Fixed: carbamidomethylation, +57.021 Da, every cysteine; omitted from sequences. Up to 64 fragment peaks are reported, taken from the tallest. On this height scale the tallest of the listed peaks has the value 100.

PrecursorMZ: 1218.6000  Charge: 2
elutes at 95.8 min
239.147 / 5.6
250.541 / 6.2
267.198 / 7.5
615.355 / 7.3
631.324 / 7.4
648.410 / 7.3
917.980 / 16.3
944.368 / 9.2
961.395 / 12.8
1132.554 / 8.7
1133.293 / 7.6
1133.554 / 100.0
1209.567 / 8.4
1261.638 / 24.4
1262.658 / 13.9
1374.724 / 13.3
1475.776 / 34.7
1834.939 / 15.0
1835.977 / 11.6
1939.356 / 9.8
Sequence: GDWENPYVTLKPEYEAQQIR (confidence 0.90)
PTMs: none; Chemical formula: C110H162N28O35; Bond coverage: 7 of 19; Protein: Isoleucine--tRNA ligase (ileS, A0ABM5LW45); Protein's organism: Bacillus atrophaeus
Peak assignments: y9 1133.554, y12 1475.776, y10 1261.638, y15++ 917.980, y15 1834.939, y11 1374.724, b8 961.395, b8-NH3 944.368, y18++ 1132.554, parent-H2O++ 1209.567, y10++ 631.324, y5 615.355

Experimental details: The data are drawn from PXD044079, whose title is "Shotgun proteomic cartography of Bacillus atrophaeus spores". Organism: Bacillus atrophaeus ATCC 9372. The sample: strain: ATCC 9372; material: spores; extract: SDS-PAGE single band, trypsin digest. Enzyme used for proteolysis: trypsin. What were the spectra measured on? Q Exactive HF.